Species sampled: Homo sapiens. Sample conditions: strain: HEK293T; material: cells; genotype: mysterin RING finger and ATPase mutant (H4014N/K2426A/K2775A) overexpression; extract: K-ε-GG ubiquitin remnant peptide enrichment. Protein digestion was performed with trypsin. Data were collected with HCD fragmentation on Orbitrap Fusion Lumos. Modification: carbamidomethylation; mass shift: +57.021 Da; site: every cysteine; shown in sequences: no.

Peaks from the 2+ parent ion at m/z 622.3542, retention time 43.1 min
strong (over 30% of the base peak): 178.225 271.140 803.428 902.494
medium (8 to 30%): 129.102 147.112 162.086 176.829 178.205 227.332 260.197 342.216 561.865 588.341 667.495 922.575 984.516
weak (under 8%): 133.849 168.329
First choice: VK(+114.04)VSQAAADLK
P(correct): 99%
Mods: a diglycine remnant of ubiquitin on K2 | Formula: C53H94N16O18 | Calculated monoisotopic mass: 1242.6932 Da | Cleavages seen: 5 of 10 | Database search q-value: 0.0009 | Order taken from the database: V1-K2, S4-Q5, A6-D9
Peak annotations: 147.11 is y1, 260.20 is y2, 588.34 is y6, 803.43 is y8, 902.49 is y9, 342.22 is b2, 984.52 is b9, 129.10 is y1-H2O, 271.14 is int(QAA)